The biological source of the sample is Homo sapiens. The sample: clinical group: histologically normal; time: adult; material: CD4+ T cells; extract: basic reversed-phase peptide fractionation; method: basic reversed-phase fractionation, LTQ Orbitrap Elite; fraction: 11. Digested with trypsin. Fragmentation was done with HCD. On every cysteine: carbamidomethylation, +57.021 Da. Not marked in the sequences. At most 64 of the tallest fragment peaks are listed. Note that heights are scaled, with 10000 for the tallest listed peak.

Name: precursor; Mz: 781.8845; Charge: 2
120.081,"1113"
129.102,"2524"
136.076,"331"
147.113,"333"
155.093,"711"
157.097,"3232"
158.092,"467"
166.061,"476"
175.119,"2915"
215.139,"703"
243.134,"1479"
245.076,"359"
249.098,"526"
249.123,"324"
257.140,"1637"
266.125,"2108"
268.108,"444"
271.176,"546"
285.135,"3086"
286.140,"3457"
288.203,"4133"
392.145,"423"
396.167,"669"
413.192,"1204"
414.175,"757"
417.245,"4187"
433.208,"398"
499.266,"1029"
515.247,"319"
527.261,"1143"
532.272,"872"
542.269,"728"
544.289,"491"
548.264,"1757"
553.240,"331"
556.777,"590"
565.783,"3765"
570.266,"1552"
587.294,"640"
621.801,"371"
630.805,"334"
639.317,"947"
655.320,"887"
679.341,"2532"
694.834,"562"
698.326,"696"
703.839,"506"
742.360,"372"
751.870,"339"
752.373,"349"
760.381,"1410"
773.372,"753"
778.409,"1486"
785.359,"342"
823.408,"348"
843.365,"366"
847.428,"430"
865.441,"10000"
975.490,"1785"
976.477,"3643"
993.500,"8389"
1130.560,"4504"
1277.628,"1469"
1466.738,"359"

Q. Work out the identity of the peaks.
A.
175.119 → y1 +R
288.203 → y2 +L
417.245 → y3 +E
532.272 → y4 +D
679.341 → y5 +F
778.409 → y6 +V
865.441 → y7 +S
993.500 → y8 +Q
1130.560 → y9 +H
565.783 → y9 2+
1277.628 → y10 +F
639.317 → y10 2+
703.839 → y11 2+ +E
157.097 → b1 +[Carbamyl]-L
286.140 → b2 +E
433.208 → b3 +F
570.266 → b4 +H
698.326 → b5 +Q
785.359 → b6 +S
694.834 → b11 2+
158.092 → y1-NH3
271.176 → y2-NH3
515.247 → y4-NH3
847.428 → y7-H2O
975.490 → y8-H2O
976.477 → y8-NH3
556.777 → y9-H2O 2+
630.805 → y10-NH3 2+
129.102 → a1
542.269 → a4
773.372 → precursor-NH3 2+
215.139 → int(EL-CO)
243.134 → int(EL)
245.076 → int(DE)
257.140 → int(FH-CO)
266.125 → int(HQ)
285.135 → int(FH)
392.145 → int(FDE)
396.167 → int(EFH-H2O)
413.192 → int(FHQ)
414.175 → int(EFH)
120.081 → Imm-F

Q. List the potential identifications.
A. [Carbamyl]-LEFHQSVFDELR
Confidence: high

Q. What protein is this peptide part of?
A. Negative elongation factor B (NELFB, Q8WX92), residues 59 to 70.

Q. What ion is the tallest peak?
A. m/z 865.441: y7, the last 7 residues (SVFDELR), charge 1+.

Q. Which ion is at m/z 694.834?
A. m/z 694.834, ion b11 2+, the first 11 residues (LEFHQSVFDEL), charge 2+.

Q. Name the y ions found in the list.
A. y1, y2, y3, y4, y5, y6, y7, y8, y9, y10 and y11.